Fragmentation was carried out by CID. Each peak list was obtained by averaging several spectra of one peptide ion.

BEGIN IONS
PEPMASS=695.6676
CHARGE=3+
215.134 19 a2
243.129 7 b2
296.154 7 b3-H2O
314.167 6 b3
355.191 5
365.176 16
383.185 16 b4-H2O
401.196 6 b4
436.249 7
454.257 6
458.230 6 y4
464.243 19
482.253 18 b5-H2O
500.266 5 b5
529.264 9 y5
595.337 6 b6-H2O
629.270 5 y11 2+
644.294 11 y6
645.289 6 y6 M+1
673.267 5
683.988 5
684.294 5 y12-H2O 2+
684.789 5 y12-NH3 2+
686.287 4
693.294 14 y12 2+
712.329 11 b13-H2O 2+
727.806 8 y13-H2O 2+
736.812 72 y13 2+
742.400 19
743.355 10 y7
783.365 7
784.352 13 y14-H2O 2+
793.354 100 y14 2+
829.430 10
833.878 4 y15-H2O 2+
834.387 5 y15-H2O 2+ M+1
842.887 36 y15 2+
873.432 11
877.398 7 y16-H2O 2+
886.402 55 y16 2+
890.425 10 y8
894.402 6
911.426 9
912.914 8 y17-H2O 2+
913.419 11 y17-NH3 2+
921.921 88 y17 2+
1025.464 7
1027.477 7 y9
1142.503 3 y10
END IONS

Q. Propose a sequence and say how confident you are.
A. EIASVLSQDDHFVDASSHK
Certainty: 0.99
Not ruled out: none

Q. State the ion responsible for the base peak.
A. Ion: y14 2+. m/z: 793.354. Corresponds to the last 14 residues (LSQDDHFVDASSHK), charge 2+.

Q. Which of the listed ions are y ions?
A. y4, y5, y6, y7, y8, y9, y10, y11, y12, y13, y14, y15, y16 and y17.

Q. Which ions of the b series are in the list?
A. b2, b3, b4 and b5.